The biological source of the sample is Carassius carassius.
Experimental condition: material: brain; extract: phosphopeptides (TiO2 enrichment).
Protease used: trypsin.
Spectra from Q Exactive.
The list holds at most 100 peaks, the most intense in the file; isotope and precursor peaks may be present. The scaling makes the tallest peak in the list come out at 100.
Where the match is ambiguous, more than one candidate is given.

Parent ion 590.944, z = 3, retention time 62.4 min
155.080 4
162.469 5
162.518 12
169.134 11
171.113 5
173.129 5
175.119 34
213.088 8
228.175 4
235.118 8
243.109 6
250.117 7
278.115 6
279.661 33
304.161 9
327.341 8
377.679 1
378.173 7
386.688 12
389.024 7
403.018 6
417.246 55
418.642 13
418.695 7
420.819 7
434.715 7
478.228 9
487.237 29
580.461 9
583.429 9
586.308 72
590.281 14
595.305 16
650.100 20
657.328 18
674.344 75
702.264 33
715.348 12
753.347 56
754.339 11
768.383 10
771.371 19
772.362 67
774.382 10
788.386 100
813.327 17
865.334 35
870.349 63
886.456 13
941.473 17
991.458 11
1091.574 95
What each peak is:
- y1, 175.119
- y2, 304.161
- y3, 417.246
- y5, 674.344
- y6, 788.386
- b6, 813.327
- b7, 870.349
- y8-NH3, 941.473
- b4-H3PO4, 487.237
- b5-H3PO4, 586.308
- b6-H3PO4, 715.348
- b7-H3PO4^2, 386.688
- int. GL, 171.113
- int. NQ, 243.109
Call: FRNS[Phospho]VEGLNQEIER, 99%
Modifications: phosphorylation on S4
Molecular formula: C71H116N23O28P
Explained intensity: 45%
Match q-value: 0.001
Stretches of unproven order: F1-E6, Q10-E11